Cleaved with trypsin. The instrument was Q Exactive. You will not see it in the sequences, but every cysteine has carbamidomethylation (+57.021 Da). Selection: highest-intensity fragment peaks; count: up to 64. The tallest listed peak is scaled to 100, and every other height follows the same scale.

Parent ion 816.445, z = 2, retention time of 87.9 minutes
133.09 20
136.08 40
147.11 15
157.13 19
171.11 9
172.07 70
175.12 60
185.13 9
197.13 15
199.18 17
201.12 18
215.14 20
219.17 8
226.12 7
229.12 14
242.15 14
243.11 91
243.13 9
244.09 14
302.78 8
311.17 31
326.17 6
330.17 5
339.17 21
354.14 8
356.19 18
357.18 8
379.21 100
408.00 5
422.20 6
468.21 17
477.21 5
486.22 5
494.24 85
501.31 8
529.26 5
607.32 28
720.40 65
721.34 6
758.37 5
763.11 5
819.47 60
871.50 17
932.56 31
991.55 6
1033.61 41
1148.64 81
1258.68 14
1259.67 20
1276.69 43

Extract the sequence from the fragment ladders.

The uncharged mass of the precursor at m/z 816.445 (2+) is 1630.875 Da.

Reading the y ions from the C-terminus, with water plus a proton (19.018) as the start:
y1 175.12: +156.10 = R
y3 379.21: +204.09 = a mass that would fit F + G
y4 494.24: +115.03 = D
y5 607.32: +113.08 = L/I
y6 720.40: +113.08 = L/I
y7 819.47: +99.07 = V
y8 932.56: +113.09 = L/I
y9 1033.61: +101.05 = T
y10 1148.64: +115.03 = D
y11 1276.69: +128.05 = Q
From the final y ion to the full peptide (MH+): 355.19 = a gap (residues unknown)

In the b series, reading runs from the N-terminus and begins at a proton (1.007):
b2 172.07: +171.06 = a mass that would fit G + N
b3 243.11: +71.04 = A
b4 356.19: +113.08 = L/I

What the steps support is [171.06]ALQDTLVLLD[204.09]R; they leave the rest open. L stands for leucine or isoleucine, which have the same mass.

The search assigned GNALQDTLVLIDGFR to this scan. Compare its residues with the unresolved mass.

171.06 = GN (calculated 171.064)
204.09 = GF (calculated 204.090)
Peptide mass: 1630.868 Da (calculated).

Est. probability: 0.99
Assignments: [(157.13, "AL-CO internal"), (172.07, "b2"), (175.12, "y1"), (185.13, "AL internal"), (197.13, "TL-H2O internal"), (201.12, "ID-CO internal"), (215.14, "TL internal"), (229.12, "ID internal"), (242.15, "LQ internal"), (243.11, "b3"), (244.09, "QD internal"), (330.17, "DTL internal"), (339.17, "b4-NH3"), (356.19, "b4"), (357.18, "LQD internal"), (379.21, "y3"), (477.21, "y4-NH3"), (494.24, "y4"), (607.32, "y5"), (720.40, "y6"), (819.47, "y7"), (932.56, "y8"), (1033.61, "y9"), (1148.64, "y10"), (1258.68, "y11-H2O"), (1259.67, "y11-NH3"), (1276.69, "y11")]